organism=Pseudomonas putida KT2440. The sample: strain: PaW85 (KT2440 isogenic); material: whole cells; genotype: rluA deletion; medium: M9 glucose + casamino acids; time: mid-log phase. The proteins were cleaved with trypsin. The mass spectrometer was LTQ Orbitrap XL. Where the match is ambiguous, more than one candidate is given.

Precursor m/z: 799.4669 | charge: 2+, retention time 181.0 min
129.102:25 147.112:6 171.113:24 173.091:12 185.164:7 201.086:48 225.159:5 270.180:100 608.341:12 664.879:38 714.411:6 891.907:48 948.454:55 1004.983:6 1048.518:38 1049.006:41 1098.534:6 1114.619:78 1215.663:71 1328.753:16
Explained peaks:
mz,ion
147.112,y1
1114.619,y11
1215.663,y12
608.341,y12²⁺
1328.753,y13
664.879,y13²⁺
714.411,y14²⁺
171.113,b2
270.180,b3
129.102,y1-H2O
Matches:
* GLVLTGGGALLRDLDK (prob. 0.90)
PTMs: none; Elemental formula: C70H124N20O22; Monoisotopic mass: 1596.9199 Da; Error: -0.4 ppm; Protein: Cell shape-determining protein MreB (mreB, Q88PB7); Residues: 315-330